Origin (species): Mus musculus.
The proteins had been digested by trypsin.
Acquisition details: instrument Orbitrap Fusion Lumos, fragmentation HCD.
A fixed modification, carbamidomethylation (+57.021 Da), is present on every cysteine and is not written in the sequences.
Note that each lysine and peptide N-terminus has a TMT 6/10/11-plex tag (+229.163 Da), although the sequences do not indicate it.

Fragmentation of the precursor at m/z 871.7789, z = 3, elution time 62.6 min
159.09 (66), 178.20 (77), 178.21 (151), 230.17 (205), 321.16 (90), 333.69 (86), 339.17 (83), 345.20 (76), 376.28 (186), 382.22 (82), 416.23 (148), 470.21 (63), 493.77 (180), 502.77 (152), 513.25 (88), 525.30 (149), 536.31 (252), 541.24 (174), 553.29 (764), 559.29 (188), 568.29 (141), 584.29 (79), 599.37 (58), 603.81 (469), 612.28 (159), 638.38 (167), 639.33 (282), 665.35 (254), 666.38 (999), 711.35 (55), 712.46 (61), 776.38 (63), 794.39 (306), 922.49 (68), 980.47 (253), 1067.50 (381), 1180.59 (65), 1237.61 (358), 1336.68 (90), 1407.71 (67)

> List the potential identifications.
DAHLPPGSMAAVGLSWEECK (99%)

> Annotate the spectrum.
376.28 y1+, 536.31 y2+, 665.35 y3+, 794.39 y4+, 980.47 y5+, 1067.50 y6+, 1180.59 y7+, 1237.61 y8+, 1336.68 y9+, 1407.71 y10+, 345.20 b1+, 416.23 b2+, 553.29 b3+, 666.38 b4+, 333.69 b4++, 382.22 b5++, 502.77 b8++, 568.29 b9++, 603.81 b10++, 639.33 b11++, 776.38 y4-H2O+, 493.77 b8-H2O++, 559.29 b9-H2O++, 525.30 a3+, 638.38 a4+, 339.17 internal-PPGS, 470.21 internal-PPGSM, 541.24 internal-PPGSMA, 159.09 imm(W), 230.17 whole tag